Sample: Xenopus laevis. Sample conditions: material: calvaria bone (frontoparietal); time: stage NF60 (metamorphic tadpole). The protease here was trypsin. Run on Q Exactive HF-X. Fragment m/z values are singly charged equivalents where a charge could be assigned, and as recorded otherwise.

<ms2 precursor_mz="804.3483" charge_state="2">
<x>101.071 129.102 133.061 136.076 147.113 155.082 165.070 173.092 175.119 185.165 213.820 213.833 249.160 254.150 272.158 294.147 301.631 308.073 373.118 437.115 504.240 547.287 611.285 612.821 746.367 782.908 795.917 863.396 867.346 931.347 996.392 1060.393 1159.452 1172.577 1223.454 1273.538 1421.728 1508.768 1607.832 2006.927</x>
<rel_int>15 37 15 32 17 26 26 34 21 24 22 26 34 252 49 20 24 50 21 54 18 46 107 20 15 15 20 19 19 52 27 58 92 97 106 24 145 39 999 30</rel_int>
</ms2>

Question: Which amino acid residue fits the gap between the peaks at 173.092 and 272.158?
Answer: Between the peaks lies a gap of 99.066, matching valine (V), for which the residue mass is 99.068.

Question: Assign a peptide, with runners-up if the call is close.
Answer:
1) ATVLYEC(+57.02)C(+57.02)PGYM(+15.99)K, 99%

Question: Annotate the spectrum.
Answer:
- y1, 147.113
- y2, 294.147
- y5, 611.285
- y7, 931.347
- y8, 1060.393
- y9, 1223.454
- b2, 173.092
- b3, 272.158
- y1-H2O, 129.102
- y5-CH4SO, 547.287
- y7-CH4SO, 867.346
- y8-CH4SO, 996.392
- y9-CH4SO, 1159.452
- b2-H2O, 155.082
- b3-H2O, 254.150
- immonium Y, 136.076

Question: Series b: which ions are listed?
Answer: b2 and b3.